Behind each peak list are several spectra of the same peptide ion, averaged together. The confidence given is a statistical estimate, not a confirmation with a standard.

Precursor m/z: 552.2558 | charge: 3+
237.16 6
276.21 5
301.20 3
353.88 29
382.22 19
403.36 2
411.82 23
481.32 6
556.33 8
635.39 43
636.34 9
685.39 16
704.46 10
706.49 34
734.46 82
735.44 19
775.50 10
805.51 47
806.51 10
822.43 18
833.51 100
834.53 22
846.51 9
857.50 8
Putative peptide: AERDYVVHEDFM[Oxidation]K
ID confidence: fairly confident
PTMs: oxidation on M12
Calculated monoisotopic mass: 1653.7457 Da
Explained intensity: 64%
Order not fixed by the main ion series: A1-Y5, D10-K13
Fragment ions: 556.33 y4; 685.39 y5; 822.43 y6; 411.82 y6++; 635.39 b5; 734.46 b6; 833.51 b7; 276.21 y2-H2O; 636.34 b5 isotope; 735.44 b6 isotope; 834.53 b7 isotope

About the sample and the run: In terms of species, the sample is from Zea mays. Fragmentation | HCD. Expect fragment mass errors of up to 0.5 m/z.